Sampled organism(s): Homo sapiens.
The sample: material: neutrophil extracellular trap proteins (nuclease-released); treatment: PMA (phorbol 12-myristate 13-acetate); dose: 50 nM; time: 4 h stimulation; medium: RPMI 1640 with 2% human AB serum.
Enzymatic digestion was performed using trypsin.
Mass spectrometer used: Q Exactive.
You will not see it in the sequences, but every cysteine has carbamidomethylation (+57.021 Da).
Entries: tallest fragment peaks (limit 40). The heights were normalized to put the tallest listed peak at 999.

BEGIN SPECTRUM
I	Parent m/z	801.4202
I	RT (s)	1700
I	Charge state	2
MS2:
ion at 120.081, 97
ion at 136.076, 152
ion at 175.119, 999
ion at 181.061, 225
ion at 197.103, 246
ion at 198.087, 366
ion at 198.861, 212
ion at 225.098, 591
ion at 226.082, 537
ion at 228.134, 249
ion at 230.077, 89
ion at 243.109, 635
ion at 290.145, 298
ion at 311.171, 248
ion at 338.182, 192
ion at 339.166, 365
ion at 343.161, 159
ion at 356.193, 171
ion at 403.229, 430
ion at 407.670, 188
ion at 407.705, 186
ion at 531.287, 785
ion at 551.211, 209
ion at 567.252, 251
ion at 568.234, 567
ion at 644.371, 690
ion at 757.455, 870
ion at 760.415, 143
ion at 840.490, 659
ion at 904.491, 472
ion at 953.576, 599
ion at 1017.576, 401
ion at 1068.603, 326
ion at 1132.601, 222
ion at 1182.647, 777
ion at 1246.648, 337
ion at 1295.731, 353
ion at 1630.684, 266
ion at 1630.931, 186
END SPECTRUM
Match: QNLNDLM[Oxidation]LLQLDR
Conf.: confident, 99%
Elemental formula: C67H116N20O23S
Monoisotopic mass: 1600.8243 Da
Protein's organism: Homo sapiens
Stretches of unproven order: Q1-N2
Fragment ions: y1 = 175.119; y6 = 757.455; y4 = 531.287; y10-CH4SO = 1182.647; y5 = 644.371; y7-CH4SO = 840.490; b2 = 243.109; y8-CH4SO = 953.576; b2-H2O = 225.098; b5-NH3 = 568.234; b2-NH3 = 226.082; y7 = 904.491; y3 = 403.229; y8 = 1017.576; b3-NH3 = 339.166; y11-CH4SO = 1295.731; y10 = 1246.648; y9-CH4SO = 1068.603; y2 = 290.145; b5-H2O = 567.252; internal NL = 228.134; y9 = 1132.601; b3-H2O = 338.182; b3 = 356.193; internal LND = 343.161; internal ND = 230.077